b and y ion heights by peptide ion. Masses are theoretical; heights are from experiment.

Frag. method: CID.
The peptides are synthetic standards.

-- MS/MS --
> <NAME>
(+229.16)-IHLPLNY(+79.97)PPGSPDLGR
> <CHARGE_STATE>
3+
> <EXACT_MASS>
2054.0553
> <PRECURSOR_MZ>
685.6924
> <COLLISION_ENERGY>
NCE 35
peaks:
* 230.629 -> 6 y4 2+;
* 232.140 -> 1 y2;
* 297.202 -> 3 b3 2+;
* 322.672 -> 1 y6 2+;
* 343.254 -> 6 b1;
* 345.224 -> 32 y3;
* 399.709 -> 13 y8 2+;
* 402.271 -> 10 b5 2+;
* 448.235 -> 100 y9 2+;
* 459.292 -> 27 b6 2+;
* 460.251 -> 5 y4;
* 480.313 -> 19 b2;
* 557.304 -> 22 y5;
* 569.750 -> 10 y10 2+;
* 580.807 -> 96 b7 2+;
* 593.397 -> 61 b3;
* 626.772 -> 9 y11 2+;
* 629.333 -> 22 b8 2+;
* 644.336 -> 10 y6;
* 677.860 -> 3 b9 2+;
* 690.450 -> 2 b4;
* 701.358 -> 14 y7;
* 706.370 -> 4 b10 2+;
* 731.840 -> 47 y13 2+;
* 749.886 -> 3 b11 2+;
* 788.382 -> 12 y14 2+;
* 798.410 -> 51 y8;
* 803.534 -> 22 b5;
* 855.926 -> 15 b13 2+;
* 856.911 -> 3 y15 2+;
* 895.463 -> 76 y9;
* 912.468 -> 1 b14 2+;
* 917.577 -> 8 b6;
* 940.979 -> 2 b15 2+;
* 1138.493 -> 6 y10;
* 1160.607 -> 50 b7;
* 1252.536 -> 6 y11

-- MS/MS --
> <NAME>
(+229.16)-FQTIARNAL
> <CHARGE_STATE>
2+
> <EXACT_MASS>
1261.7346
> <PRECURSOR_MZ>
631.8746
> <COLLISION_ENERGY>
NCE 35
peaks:
* 203.139 -> 2 y2;
* 272.664 -> 1 y5 2+;
* 317.182 -> 1 y3;
* 377.239 -> 38 b1;
* 443.759 -> 1 y8 2+;
* 473.787 -> 100 b6 2+;
* 505.297 -> 38 b2;
* 530.809 -> 74 b7 2+;
* 544.320 -> 28 y5;
* 566.327 -> 79 b8 2+;
* 606.345 -> 40 b3;
* 657.404 -> 19 y6;
* 719.429 -> 74 b4;
* 758.452 -> 42 y7;
* 790.466 -> 61 b5;
* 886.510 -> 64 y8;
* 946.567 -> 5 b6;
* 1131.647 -> 1 b8

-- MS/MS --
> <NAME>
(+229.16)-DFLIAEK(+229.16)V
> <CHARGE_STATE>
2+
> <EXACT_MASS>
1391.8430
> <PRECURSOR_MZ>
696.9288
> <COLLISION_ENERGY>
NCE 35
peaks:
* 345.197 -> 49 b1;
* 475.344 -> 54 y2;
* 492.266 -> 50 b2;
* 604.387 -> 32 y3;
* 605.350 -> 100 b3;
* 638.389 -> 52 b7 2+;
* 675.424 -> 90 y4;
* 718.434 -> 59 b4;
* 788.508 -> 66 y5;
* 789.471 -> 59 b5;
* 901.592 -> 32 y6;
* 918.513 -> 39 b6;
* 1048.660 -> 39 y7

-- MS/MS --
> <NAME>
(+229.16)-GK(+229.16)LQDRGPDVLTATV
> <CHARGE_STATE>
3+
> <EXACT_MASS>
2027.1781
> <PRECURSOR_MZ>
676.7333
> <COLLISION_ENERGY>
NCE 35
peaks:
* 219.134 -> 6 y2;
* 443.300 -> 5 b4 2+;
* 500.813 -> 26 b5 2+;
* 578.864 -> 5 b6 2+;
* 607.375 -> 2 b7 2+;
* 644.450 -> 13 b2;
* 655.901 -> 6 b8 2+;
* 713.414 -> 42 b9 2+;
* 762.949 -> 31 b10 2+;
* 819.491 -> 77 b11 2+;
* 870.014 -> 40 b12 2+;
* 871.504 -> 8 y14 2+;
* 905.533 -> 100 b13 2+;
* 956.057 -> 18 b14 2+;
* 1000.619 -> 5 b5;
* 1028.573 -> 6 y10

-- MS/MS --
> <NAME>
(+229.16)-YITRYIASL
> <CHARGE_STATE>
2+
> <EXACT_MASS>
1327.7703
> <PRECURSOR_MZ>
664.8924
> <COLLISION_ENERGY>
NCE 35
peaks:
* 219.134 -> 8 y2;
* 290.171 -> 3 y3;
* 382.237 -> 42 b4 2+;
* 393.234 -> 34 b1;
* 463.768 -> 20 b5 2+;
* 506.318 -> 67 b2;
* 520.311 -> 39 b6 2+;
* 555.829 -> 78 b7 2+;
* 566.318 -> 2 y5;
* 599.345 -> 100 b8 2+;
* 607.365 -> 29 b3;
* 722.420 -> 12 y6;
* 763.466 -> 7 b4;
* 823.467 -> 34 y7;
* 926.530 -> 4 b5;
* 936.551 -> 54 y8;
* 1039.614 -> 11 b6;
* 1110.651 -> 13 b7;
* 1197.683 -> 2 b8

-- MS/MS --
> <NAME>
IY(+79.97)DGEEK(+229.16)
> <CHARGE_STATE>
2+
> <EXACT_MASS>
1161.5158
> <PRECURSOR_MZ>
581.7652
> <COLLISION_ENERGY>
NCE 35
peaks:
* 346.195 -> 2 y4 2+;
* 357.121 -> 100 b2;
* 376.276 -> 82 y1;
* 403.708 -> 2 y5 2+;
* 472.148 -> 49 b3;
* 505.318 -> 87 y2;
* 525.223 -> 2 y6 2+;
* 529.169 -> 23 b4;
* 634.361 -> 17 y3;
* 658.212 -> 22 b5;
* 691.382 -> 41 y4;
* 787.255 -> 13 b6;
* 806.409 -> 89 y5;
* 1049.439 -> 2 y6

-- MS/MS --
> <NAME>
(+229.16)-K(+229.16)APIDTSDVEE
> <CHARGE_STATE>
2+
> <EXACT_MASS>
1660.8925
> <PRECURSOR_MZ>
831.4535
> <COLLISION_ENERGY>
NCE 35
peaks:
* 492.318 -> 44 b5 2+;
* 542.842 -> 3 b6 2+;
* 586.358 -> 4 b7 2+;
* 587.428 -> 7 b1;
* 643.871 -> 100 b8 2+;
* 658.465 -> 6 b2;
* 679.278 -> 3 y6;
* 693.406 -> 35 b9 2+;
* 757.927 -> 54 b10 2+;
* 868.602 -> 3 b4;
* 983.629 -> 7 b5;
* 1004.442 -> 2 y9;
* 1075.479 -> 2 y10;
* 1084.677 -> 1 b6;
* 1286.736 -> 2 b8;
* 1385.804 -> 1 b9

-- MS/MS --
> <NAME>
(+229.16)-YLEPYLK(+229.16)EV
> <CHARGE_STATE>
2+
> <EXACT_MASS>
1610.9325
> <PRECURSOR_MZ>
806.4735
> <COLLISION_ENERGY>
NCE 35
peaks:
* 393.234 -> 26 b1;
* 506.318 -> 23 b2;
* 604.387 -> 13 y3;
* 635.360 -> 75 b3;
* 683.413 -> 32 b7 2+;
* 717.471 -> 8 y4;
* 732.413 -> 4 b4;
* 747.934 -> 48 b8 2+;
* 880.534 -> 4 y5;
* 895.476 -> 7 b5;
* 977.587 -> 100 y6;
* 1008.560 -> 8 b6;
* 1106.630 -> 20 y7;
* 1219.714 -> 21 y8